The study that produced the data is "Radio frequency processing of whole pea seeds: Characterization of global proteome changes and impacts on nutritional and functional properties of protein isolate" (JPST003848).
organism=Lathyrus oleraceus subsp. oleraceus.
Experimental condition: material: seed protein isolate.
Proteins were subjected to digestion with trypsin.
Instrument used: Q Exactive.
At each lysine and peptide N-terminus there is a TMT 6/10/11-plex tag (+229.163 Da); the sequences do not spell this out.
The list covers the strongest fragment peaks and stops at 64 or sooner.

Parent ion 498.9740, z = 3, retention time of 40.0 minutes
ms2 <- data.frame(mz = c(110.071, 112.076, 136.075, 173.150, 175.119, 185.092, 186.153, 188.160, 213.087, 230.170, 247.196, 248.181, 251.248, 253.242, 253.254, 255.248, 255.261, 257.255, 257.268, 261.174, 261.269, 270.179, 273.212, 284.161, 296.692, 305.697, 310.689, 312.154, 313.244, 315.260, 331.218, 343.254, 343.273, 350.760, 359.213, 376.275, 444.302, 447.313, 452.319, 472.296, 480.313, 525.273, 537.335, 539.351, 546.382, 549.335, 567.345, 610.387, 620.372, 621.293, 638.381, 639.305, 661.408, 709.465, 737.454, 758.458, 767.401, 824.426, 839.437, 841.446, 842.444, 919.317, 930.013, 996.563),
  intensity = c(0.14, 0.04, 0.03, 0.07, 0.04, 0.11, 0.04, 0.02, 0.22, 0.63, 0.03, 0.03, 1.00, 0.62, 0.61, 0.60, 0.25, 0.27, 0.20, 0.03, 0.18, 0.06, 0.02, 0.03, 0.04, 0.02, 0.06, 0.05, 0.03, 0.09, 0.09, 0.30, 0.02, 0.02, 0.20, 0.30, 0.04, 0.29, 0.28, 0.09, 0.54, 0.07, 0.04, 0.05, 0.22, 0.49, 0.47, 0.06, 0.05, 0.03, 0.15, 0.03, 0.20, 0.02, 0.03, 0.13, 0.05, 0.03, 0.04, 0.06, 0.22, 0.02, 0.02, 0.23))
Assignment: LHSAVPDVAK
Certainty: confident, 99%
Chemical formula: C62[13C]8H117N15[15N]2O18
Calculated mass: 1493.8972 Da
Precursor mass error: +2.0 ppm
Explained intensity: 43%
Bonds covered: 9 of 9
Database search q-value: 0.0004
Source protein: Centromere/microtubule-binding protein cbf5 (KIW84_073969, A0A9D4VRF9)
Taxon: Pisum sativum
Precursor neutral mass: 1493.900 Da
Order not fixed by the main ion series: none
Ions assigned:
mz,ion
110.071,immonium H
230.170,tag ion
310.689,b4-H2O++
312.154,internal VPD
315.260,a1
343.254,b1
376.275,y1
447.313,y2
452.319,a2
480.313,b2
539.351,a3
546.382,y3
549.335,b3-H2O
567.345,b3
610.387,a4
620.372,b4-H2O
638.381,b4
661.408,y4
737.454,b5
758.458,y5